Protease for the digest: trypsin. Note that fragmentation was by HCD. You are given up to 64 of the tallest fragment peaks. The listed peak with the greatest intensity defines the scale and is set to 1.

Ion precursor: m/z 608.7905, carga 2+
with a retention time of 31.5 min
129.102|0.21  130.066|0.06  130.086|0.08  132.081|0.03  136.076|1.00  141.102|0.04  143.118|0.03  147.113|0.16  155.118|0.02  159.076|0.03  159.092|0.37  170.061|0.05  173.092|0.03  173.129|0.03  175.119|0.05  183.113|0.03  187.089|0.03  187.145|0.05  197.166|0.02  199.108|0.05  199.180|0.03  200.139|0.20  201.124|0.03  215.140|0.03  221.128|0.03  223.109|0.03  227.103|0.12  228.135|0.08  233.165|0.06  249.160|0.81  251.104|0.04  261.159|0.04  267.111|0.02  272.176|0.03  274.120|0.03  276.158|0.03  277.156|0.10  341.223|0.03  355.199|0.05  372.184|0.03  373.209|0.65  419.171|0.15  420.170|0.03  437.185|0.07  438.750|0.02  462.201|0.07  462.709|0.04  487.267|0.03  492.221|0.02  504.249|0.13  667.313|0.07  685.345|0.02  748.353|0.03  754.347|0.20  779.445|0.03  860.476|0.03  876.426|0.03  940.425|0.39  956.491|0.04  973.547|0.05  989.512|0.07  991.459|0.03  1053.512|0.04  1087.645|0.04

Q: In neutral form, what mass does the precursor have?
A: Take the m/z, subtract 1.00728, multiply what remains by 2, and you get 1215.566 Da.

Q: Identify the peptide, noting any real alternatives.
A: YIWSYMPEK [high, 99%]

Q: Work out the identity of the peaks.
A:
immonium Y: 136.076
a2: 249.160
y3: 373.209
y7: 940.425
immonium W: 159.092
y1-H2O: 129.102
y6: 754.347
y1: 147.113
int WSY-H2O: 419.171
y4: 504.249
int PE: 227.103
b2: 277.156
y1-NH3: 130.086
int WSY: 437.185
y5: 667.313
y7-NH3++: 462.201
int PE-CO: 199.108
y3-H2O: 355.199
int SY: 251.104
y8: 1053.512
y2: 276.158
int SY-CO: 223.109
int WS: 274.120

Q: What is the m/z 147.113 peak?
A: Identity of m/z 147.113: y1 - the last residue (K), charge 1+.